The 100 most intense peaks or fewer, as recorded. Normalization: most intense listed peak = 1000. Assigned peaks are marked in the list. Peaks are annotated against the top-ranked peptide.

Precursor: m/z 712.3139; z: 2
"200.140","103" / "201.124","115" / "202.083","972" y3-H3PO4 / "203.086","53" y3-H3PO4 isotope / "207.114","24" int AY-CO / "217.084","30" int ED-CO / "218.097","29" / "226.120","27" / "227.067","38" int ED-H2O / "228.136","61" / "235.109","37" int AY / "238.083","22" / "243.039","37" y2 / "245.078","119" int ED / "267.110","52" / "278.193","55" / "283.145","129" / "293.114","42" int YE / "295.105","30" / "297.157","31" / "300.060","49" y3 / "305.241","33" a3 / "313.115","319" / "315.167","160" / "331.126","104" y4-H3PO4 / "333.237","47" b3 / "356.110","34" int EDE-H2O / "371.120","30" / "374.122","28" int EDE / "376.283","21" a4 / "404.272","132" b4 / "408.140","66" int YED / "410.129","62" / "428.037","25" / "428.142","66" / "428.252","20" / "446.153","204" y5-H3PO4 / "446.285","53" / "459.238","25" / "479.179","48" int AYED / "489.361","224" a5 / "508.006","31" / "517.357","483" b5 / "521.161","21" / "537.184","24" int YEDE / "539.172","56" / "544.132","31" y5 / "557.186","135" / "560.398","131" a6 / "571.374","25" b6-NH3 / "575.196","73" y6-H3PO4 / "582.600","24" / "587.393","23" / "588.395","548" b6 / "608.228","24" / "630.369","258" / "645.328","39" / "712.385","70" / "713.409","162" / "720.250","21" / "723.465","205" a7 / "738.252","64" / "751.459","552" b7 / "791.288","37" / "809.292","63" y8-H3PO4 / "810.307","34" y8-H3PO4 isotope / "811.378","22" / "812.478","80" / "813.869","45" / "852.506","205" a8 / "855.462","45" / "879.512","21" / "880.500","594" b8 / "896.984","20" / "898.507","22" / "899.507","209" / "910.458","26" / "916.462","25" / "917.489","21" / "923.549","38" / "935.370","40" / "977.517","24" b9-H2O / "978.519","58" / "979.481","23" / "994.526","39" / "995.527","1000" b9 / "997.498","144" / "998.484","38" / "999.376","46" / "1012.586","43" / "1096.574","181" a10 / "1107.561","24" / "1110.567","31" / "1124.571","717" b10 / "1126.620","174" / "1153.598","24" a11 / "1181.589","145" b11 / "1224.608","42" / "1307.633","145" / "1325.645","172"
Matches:
- R[+6.0201]GIAIAYEDEGS[+79.9663]G - very high, 99%
Mods: a heavy SILAC label on R1 and phosphorylation on S12
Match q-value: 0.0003
Protein: 2-(3-amino-3-carboxypropyl)histidine synthase subunit 2 (DPH2, Q9BQC3)
Position in protein: 477-489
Organism: Homo sapiens

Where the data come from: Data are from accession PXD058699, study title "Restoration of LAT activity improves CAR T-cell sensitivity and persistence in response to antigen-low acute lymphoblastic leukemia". The sample was obtained from Homo sapiens. The protein sample was treated with trypsin for digestion. MS instrument: Q Exactive HF-X. These are deconvoluted peaks, so an ion of higher charge, the precursor included, can appear at its 1+ m/z.